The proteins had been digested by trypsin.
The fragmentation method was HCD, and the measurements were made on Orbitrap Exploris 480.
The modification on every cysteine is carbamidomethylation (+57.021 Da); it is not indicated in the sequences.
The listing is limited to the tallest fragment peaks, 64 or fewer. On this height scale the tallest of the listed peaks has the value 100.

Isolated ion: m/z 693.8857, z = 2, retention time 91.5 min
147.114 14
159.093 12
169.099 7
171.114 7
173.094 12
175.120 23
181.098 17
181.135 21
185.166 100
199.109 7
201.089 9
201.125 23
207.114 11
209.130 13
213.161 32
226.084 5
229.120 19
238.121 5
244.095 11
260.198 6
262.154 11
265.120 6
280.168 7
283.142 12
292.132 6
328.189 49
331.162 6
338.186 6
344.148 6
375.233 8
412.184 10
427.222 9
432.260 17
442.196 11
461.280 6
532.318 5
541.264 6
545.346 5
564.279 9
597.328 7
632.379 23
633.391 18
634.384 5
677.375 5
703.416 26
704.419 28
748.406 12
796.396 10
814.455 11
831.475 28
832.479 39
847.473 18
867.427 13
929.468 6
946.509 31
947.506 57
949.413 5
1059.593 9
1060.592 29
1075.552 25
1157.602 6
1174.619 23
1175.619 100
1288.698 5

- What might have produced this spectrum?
  1. VIDLDQASLGLSR - very strong, 99%

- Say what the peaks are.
  y1 (175.120) | y2 (262.154) | y4 (432.260) | y5 (545.346) | y6 (632.379) | y7 (703.416) | y8 (831.475) | y9 (946.509) | y10 (1059.593) | y11 (1174.619) | b2 (213.161) | b3 (328.189) | y8-NH3 (814.455) | y9-NH3 (929.468) | y11-NH3 (1157.602) | a2 (185.166) | int(DLD) (344.148)

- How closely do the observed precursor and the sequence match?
  The mass error is +3.9 ppm, as the calculated m/z is 693.8830.

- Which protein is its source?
  Neprilysin-2 (692506, A0A8R2C805), residues 272 to 284 (other genes whose proteins hold it: 1).